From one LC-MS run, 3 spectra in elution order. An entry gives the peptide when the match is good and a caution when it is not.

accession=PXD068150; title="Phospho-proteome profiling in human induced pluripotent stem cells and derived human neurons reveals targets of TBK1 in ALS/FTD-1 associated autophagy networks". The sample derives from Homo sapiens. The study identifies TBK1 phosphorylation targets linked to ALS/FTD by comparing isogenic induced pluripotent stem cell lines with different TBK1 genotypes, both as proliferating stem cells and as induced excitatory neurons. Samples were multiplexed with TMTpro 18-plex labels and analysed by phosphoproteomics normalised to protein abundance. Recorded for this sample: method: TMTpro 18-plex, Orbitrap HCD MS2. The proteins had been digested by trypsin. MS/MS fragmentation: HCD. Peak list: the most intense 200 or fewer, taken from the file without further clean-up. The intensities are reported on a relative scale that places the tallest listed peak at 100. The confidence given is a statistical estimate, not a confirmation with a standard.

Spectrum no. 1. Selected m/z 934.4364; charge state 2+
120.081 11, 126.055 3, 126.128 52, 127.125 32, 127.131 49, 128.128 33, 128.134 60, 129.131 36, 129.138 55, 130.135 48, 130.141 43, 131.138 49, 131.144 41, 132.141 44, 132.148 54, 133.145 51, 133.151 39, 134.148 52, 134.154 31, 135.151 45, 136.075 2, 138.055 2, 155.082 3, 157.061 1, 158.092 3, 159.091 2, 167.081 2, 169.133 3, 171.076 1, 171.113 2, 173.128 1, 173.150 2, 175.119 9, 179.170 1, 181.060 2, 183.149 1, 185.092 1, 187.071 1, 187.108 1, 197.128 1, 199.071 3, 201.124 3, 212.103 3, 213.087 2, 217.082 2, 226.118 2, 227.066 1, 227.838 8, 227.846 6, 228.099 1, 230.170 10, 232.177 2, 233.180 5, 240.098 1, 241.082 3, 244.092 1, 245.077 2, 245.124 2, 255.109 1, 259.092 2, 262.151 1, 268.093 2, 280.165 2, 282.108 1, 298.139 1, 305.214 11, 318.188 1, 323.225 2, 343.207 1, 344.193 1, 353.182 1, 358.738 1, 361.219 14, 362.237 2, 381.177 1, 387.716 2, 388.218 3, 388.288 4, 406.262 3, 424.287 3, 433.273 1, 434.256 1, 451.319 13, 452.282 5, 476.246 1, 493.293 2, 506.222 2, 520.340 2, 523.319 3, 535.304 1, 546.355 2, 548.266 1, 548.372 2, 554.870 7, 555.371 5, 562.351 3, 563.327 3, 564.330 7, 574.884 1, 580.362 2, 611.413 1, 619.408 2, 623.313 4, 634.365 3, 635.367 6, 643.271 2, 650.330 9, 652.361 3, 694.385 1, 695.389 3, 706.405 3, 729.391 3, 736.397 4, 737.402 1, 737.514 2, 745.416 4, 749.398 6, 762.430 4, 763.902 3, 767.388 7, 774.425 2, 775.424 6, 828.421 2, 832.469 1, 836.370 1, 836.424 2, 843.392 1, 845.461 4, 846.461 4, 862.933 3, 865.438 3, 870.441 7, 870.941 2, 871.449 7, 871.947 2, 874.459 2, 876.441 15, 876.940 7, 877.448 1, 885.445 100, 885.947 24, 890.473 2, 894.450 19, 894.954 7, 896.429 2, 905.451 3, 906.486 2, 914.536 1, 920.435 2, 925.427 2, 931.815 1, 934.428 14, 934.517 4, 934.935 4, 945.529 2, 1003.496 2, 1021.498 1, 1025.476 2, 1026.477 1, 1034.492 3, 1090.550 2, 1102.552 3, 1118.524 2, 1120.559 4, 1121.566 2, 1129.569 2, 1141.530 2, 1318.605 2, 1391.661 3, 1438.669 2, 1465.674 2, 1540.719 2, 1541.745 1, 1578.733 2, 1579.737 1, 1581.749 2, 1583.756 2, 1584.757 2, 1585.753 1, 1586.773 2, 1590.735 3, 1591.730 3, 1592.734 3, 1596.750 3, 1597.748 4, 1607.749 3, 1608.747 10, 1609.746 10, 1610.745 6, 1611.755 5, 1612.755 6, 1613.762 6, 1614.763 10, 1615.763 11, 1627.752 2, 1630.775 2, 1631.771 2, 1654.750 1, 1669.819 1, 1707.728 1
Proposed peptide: (tmtpro)-TEDVSS(ph)EIFDVSR (90%) or (tmtpro)-TEDVS(ph)SEIFDVSR (10%)
Formula: C70[13C]7H124N17[15N]2O32P | Mass error: +0.5 ppm | Intensity explained: 69% | Protein: TSC22 domain family protein 2 (TSC22D2, O75157) | Location: 41-53 | Organism: Homo sapiens | Residues whose order the peaks leave open: none
Interpreted peaks, assuming the first:
- prec-H3PO4++, 885.445
- tag reporter, 128.134
- tag reporter, 129.138
- tag reporter, 132.148
- tag reporter, 126.128
- tag reporter, 134.148
- tag reporter, 133.145
- tag reporter, 131.138
- tag reporter, 127.131
- tag reporter, 130.135
- tag reporter, 135.151
- tag reporter, 132.141
- tag reporter, 130.141
- tag reporter, 131.144
- tag reporter, 133.151
- tag reporter, 129.131
- tag reporter, 128.128
- tag reporter, 127.125
- tag reporter, 134.154
- prec-H3PO4++ isotope, 885.947
- y3, 361.219
- prec++, 934.428
- intact tag, 305.214
- imm(F), 120.081
- y1, 175.119
- b3, 650.330
- b4, 749.398
- y6, 736.397
- y10-H3PO4, 1120.559
- y5, 623.313
- prec++ isotope, 934.935
- b7-H3PO4, 1034.492
- y1-NH3, 158.092
- b1, 406.262
- y7, 865.438
- b6-H3PO4, 905.451
- y2-NH3, 245.124
- b5, 836.424
- prec-H2O++, 925.427
- y10-H3PO4 isotope, 1121.566
- y2, 262.151
- y3-NH3, 344.193
- b2, 535.304
- y4, 476.246
- y6 isotope, 737.402
- y3-H2O, 343.207
- y9-H3PO4, 1021.498

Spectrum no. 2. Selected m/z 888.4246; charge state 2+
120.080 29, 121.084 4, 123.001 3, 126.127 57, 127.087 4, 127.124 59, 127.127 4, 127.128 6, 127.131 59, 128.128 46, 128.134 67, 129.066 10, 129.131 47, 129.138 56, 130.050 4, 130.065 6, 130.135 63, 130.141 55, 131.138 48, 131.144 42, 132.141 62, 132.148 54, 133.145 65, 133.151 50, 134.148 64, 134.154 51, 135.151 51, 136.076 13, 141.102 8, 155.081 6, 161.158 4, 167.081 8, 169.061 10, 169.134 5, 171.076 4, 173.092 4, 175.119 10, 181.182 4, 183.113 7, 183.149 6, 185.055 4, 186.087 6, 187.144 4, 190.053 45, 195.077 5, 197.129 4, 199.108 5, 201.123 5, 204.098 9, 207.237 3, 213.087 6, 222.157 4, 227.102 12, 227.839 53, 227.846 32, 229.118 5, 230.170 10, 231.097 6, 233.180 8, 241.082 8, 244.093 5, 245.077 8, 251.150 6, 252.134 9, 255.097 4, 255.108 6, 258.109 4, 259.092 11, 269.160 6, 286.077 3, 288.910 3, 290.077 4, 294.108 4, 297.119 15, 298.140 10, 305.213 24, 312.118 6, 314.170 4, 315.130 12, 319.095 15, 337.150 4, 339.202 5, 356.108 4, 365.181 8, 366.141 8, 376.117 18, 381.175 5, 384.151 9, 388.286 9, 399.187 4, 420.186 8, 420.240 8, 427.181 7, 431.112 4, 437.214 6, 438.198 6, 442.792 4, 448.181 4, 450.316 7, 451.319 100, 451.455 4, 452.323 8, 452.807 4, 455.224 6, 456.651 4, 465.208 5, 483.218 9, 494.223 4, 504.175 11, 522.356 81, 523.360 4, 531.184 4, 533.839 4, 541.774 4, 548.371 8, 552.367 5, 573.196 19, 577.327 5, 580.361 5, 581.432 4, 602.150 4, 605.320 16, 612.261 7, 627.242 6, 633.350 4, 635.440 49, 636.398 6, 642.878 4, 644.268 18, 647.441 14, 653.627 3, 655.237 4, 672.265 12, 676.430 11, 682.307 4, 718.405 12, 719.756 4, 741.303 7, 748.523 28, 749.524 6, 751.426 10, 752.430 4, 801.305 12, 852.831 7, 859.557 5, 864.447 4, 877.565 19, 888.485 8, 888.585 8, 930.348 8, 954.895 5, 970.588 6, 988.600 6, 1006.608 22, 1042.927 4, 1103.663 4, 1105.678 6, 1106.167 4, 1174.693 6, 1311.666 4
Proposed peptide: (ac)-M(ox)EGQS(ph)VEELLAK(tmtpro) (99%)
Formula: C66[13C]7H124N15[15N]2O29PS | Mass error: -2.2 ppm | Intensity explained: 66% | Protein: Ribosome biogenesis regulatory protein homolog (RRS1, Q15050) | Location: 1-12 | Organism: Homo sapiens | Residues whose order the peaks leave open: none
Interpreted peaks:
- y1, 451.319
- y2, 522.356
- tag reporter, 128.134
- tag reporter, 133.145
- tag reporter, 134.148
- tag reporter, 130.135
- tag reporter, 132.141
- tag reporter, 127.124
- tag reporter, 127.131
- tag reporter, 126.127
- tag reporter, 129.138
- tag reporter, 130.141
- tag reporter, 132.148
- tag reporter, 135.151
- tag reporter, 134.154
- tag reporter, 133.151
- y3, 635.440
- tag reporter, 131.138
- tag reporter, 129.131
- tag reporter, 128.128
- b1, 190.053
- tag reporter, 131.144
- y4, 748.523
- intact tag, 305.213
- y6, 1006.608
- y5, 877.565
- b5-H3PO4, 573.196
- b3, 376.117
- internal EGQ-H2O, 297.119
- b2, 319.095
- b6-H3PO4, 672.265
- b7-H3PO4, 801.305
- internal EGQ, 315.130
- b4, 504.175
- b8-H3PO4, 930.348
- y1 isotope, 452.323
- y8-H3PO4, 1174.693
- tag reporter, 127.128
- y6-H2O, 988.600
- y4 isotope, 749.524
- y7, 1105.678
- b3-CH4SO, 312.118
- y5-H2O, 859.557
- tag reporter, 127.127
- y2 isotope, 523.360
- b2-CH4SO, 255.097

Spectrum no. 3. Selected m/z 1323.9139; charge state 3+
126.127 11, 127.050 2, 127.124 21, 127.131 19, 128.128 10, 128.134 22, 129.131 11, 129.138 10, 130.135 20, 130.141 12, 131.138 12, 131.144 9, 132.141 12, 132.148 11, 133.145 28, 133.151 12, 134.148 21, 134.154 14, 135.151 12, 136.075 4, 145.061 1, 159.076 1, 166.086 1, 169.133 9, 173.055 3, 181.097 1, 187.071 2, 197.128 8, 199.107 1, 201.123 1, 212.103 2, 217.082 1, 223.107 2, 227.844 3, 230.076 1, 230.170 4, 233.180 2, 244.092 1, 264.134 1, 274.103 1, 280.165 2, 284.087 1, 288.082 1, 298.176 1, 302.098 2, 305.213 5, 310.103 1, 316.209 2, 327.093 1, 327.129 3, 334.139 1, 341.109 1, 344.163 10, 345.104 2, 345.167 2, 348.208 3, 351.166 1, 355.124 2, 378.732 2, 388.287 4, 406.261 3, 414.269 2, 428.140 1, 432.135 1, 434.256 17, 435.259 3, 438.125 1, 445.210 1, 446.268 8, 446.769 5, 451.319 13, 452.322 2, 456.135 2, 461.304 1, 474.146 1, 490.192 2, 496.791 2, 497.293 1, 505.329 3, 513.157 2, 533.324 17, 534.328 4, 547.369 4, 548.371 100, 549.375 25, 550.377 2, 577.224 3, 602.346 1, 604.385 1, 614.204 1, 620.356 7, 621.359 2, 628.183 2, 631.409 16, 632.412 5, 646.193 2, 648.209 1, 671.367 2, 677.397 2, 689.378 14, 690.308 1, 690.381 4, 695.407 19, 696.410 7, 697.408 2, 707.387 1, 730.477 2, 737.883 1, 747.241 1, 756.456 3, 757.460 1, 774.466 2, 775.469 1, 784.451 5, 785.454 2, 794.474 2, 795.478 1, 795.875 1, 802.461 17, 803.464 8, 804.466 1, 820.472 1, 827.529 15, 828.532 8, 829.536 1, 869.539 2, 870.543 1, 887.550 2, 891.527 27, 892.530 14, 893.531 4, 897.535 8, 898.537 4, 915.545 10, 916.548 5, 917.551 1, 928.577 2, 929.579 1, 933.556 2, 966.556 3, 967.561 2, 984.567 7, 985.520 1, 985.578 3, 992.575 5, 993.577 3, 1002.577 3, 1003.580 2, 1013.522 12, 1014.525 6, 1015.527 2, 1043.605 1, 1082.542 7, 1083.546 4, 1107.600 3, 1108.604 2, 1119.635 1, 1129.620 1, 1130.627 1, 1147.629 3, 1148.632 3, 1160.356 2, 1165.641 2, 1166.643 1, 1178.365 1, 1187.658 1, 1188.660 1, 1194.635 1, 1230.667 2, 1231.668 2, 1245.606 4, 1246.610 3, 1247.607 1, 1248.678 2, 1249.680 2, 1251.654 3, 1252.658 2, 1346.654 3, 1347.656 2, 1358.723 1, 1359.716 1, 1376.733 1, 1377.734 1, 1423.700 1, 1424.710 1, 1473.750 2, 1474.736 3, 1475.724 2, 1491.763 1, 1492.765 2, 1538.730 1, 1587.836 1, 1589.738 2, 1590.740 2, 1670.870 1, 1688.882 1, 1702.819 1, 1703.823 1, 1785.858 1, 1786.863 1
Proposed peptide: (tmtpro)-EVSSLLS(ph)YT(ph)QDLTGDGDGEDGDGSDTPVM(ox)PK(tmtpro) (65%) or (tmtpro)-EVSS(ph)LLSYT(ph)QDLTGDGDGEDGDGSDTPVM(ox)PK(tmtpro) (20%) or (tmtpro)-EVSSLLS(ph)Y(ph)TQDLTGDGDGEDGDGSDTPVM(ox)PK(tmtpro) (5%)
Protein: DNA (cytosine-5)-methyltransferase 3B (DNMT3B, Q9UBC3) | Location: 59-89 | Organism: Homo sapiens
Interpreted peaks, assuming the first:
- y2, 548.371
- tag reporter, 133.145
- y5, 891.527
- y2 isotope, 549.375
- tag reporter, 128.134
- tag reporter, 134.148
- tag reporter, 127.124
- tag reporter, 130.135
- tag reporter, 127.131
- y3, 695.407
- b1, 434.256
- b5-H2O, 802.461
- b2, 533.324
- y3-CH4SO, 631.409
- y5-CH4SO, 827.529
- tag reporter, 134.154
- b4-H2O, 689.378
- y5 isotope, 892.530
- y1, 451.319
- tag reporter, 132.141
- tag reporter, 135.151
- tag reporter, 130.141
- tag reporter, 133.151
- tag reporter, 131.138
- tag reporter, 129.131
- tag reporter, 126.127
- tag reporter, 132.148
- b6-H2O, 915.545
- tag reporter, 128.128
- tag reporter, 129.138
- internal PVM(ox), 344.163
- tag reporter, 131.144
- internal PV-CO, 169.133
- b5-H2O isotope, 803.464
- internal PV, 197.128
- y5++, 446.268
- y5-CH4SO isotope, 828.532
- y3 isotope, 696.410
- b3, 620.356
- b7-H2O, 1082.542
- intact tag, 305.213
- y6, 992.575
- y5++ isotope, 446.769
- b6-H2O isotope, 916.548
- y3-CH4SO isotope, 632.412
- b8-H2O, 1245.606
- b4-H2O isotope, 690.381
- b2 isotope, 534.328
- imm(Y), 136.075
- b7-H2O isotope, 1083.546
- y5 2nd isotope, 893.531
- a2, 505.329
- y3++, 348.208
- b8-H2O isotope, 1246.610
- a1, 406.261
- b7-H3PO4, 1002.577
- b1 isotope, 435.259
- y9, 1251.654
- internal GD, 173.055
- y6 isotope, 993.577
- y7, 1107.600
- y12-CH4SO, 1474.736
- b9-H3PO4, 1346.654
- y6-CH4SO, 928.577
- y2 2nd isotope, 550.377
- y6++, 496.791
- y4, 794.474
- y3-CH4SO++, 316.209
- y1 isotope, 452.322
- y9 isotope, 1252.658
- b11-H3PO4, 1589.738
- b8-H3PO4, 1165.641
- b7-H3PO4 isotope, 1003.580
- y7 isotope, 1108.604
- internal PVM(ox) isotope, 345.167
- b9-H3PO4 isotope, 1347.656
- y3-H2O, 677.397
- internal GDGD, 345.104
- internal GE, 187.071
- internal TPV-H2O, 280.165
- b3 isotope, 621.359
- y4-CH4SO, 730.477
- y5-CH4SO++, 414.269
- y3 2nd isotope, 697.408
- b6, 933.556
- internal DGE, 302.098
- internal GS-H2O, 127.050
- b11-H3PO4 isotope, 1590.740
- y11, 1423.700
- y9-CH4SO, 1187.658
- y5-CH4SO 2nd isotope, 829.536
- b5-H2O 2nd isotope, 804.466
- b5, 820.472
- internal TP-H2O, 181.097
- b12-H3PO4 isotope, 1703.823
- internal DT, 217.082
- b4, 707.387
- y11 isotope, 1424.710
- internal GDG, 230.076
- internal DGD, 288.082
- internal TP, 199.107
- internal SL, 201.123
- y6++ isotope, 497.293
- y6-CH4SO isotope, 929.579
- internal QD, 244.092
- b8-H2O 2nd isotope, 1247.607
- internal TPVM(ox), 445.210
- y7-CH4SO, 1043.605
- internal TPV, 298.176
- internal TG, 159.076
- b8-H3PO4 isotope, 1166.643
- y8, 1194.635
- internal GS, 145.061
- b6-H2O 2nd isotope, 917.551
- internal DGE-H2O, 284.087
- y4 isotope, 795.478
- b12-H3PO4, 1702.819
- y12, 1538.730
- b3-H2O, 602.346
- internal TGD, 274.103
- y9-CH4SO isotope, 1188.660